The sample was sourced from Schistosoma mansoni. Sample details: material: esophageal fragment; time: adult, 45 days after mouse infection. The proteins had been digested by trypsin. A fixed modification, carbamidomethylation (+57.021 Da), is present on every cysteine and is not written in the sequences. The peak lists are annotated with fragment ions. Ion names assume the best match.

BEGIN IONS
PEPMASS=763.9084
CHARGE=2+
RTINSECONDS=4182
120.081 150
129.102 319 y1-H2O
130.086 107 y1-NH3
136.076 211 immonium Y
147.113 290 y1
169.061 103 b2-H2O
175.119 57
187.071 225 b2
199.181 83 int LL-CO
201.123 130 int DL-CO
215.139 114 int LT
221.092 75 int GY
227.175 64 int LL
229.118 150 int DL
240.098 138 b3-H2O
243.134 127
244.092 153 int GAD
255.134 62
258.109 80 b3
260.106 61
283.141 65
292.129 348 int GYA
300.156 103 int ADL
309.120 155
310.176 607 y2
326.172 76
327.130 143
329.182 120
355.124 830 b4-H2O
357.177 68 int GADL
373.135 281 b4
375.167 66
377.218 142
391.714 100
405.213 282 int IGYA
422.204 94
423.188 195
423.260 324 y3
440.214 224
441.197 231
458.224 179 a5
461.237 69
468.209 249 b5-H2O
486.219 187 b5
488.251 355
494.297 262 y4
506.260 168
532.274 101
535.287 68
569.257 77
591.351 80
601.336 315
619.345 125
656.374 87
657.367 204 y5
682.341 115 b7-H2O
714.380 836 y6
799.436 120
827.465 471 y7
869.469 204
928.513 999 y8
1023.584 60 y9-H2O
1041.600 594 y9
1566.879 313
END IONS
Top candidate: EGADLLTIGYAIYK, 0.99
Mods: none
Molecular formula: C71H111N15O22
Calculated monoisotopic mass: 1525.8028 Da
Precursor error: -0.4 ppm
Matched intensity: 69%
Backbone bonds with an ion: 12 of 13
Stretches of unproven order: E1-G2